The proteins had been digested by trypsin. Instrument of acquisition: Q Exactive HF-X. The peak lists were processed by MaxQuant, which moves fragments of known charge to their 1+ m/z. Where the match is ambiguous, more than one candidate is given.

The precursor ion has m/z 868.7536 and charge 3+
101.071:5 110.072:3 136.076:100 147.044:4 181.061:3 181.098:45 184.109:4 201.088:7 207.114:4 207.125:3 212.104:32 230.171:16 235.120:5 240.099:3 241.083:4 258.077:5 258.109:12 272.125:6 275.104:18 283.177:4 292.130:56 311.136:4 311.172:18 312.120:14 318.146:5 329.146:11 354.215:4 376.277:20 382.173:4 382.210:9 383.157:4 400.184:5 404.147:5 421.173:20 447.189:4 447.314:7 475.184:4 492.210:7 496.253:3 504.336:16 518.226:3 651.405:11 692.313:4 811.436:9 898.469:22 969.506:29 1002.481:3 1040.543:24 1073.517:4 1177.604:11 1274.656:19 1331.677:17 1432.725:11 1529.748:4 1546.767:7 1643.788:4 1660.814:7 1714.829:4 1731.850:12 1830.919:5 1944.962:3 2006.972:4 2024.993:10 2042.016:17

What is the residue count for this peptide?
Peptide length = 23 residues.

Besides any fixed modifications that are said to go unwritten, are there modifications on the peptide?
Yes. Modification list: carbamidomethylation on C19 and a TMT 6/10/11-plex tag on K23.

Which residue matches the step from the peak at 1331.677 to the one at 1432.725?
Measured gap 101.048 versus residue mass 101.048: a match to threonine (T).

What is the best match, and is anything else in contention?
YQEAAPNVANNTGPHAASC[Carbamidomethyl]FGAK[TMT6plex]
Confidence in the match: high, 99%

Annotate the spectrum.
- 101.071: Imm-Q
- 110.072: Imm-H
- 136.076: Imm-Y
- 184.109: PN-28 internal
- 201.088: EA internal
- 207.125: PH-28 internal
- 212.104: PN internal
- 230.171: whole tag
- 235.120: PH internal
- 240.099: QE-18 internal
- 258.109: QE internal
- 272.125: EAA internal
- 275.104: b2-17
- 292.130: b2
- 311.136: QEA-18 internal
- 311.172: PNV internal
- 329.146: QEA internal
- 376.277: y1
- 382.210: APNV internal
- 400.184: QEAA internal
- 404.147: b3-17
- 421.173: b3
- 447.314: y2
- 475.184: b4-17
- 492.210: b4
- 496.253: PNVAN internal
- 504.336: y3
- 651.405: y4
- 811.436: y5
- 898.469: y6
- 969.506: y7
- 1040.543: y8
- 1177.604: y9
- 1274.656: y10
- 1331.677: y11
- 1432.725: y12
- 1529.748: y13-17
- 1546.767: y13
- 1643.788: y14-17
- 1660.814: y14
- 1714.829: y15-17
- 1731.850: y15
- 1830.919: y16
- 1944.962: y17
- 2024.993: y18-17
- 2042.016: y18

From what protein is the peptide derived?
Catenin delta-1 (CTNND1, O60716), residues 600 to 622.

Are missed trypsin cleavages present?
Count: 0.